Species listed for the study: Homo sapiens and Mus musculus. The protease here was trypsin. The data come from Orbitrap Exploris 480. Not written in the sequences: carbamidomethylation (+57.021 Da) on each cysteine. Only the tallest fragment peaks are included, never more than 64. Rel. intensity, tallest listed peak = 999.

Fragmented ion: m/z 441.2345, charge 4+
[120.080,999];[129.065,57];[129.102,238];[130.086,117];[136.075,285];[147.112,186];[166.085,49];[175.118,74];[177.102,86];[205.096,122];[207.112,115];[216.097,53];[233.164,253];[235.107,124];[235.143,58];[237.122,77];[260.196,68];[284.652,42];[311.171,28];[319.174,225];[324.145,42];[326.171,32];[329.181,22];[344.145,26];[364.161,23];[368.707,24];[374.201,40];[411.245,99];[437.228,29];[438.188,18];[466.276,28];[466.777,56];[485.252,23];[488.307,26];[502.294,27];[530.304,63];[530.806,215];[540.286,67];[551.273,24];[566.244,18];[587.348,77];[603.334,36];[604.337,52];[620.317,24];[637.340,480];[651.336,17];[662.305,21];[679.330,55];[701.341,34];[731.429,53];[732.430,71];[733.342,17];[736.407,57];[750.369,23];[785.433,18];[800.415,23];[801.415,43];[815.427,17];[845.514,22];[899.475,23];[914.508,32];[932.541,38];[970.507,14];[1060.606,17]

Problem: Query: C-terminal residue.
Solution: Arginine, R.

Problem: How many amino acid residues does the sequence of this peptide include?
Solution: 14 residues in total.

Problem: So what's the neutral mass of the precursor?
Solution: Result 1760.909 Da; calc: (m/z − 1.00728) × 4.

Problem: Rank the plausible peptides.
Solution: LWHNQIAYVPEHVR (near certain)

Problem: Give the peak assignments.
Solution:
136.08,imm. Y
175.12,y1
319.17,y5++
326.17,int VPE
364.16,int PEH
368.71,y6++
411.25,y3
437.23,b3
438.19,int WHN
540.29,y4
551.27,b4
566.24,int WHNQ
620.32,y5-NH3
637.34,y5
651.34,a5
662.31,b5-NH3
679.33,b5
736.41,y6
899.48,y7
970.51,y8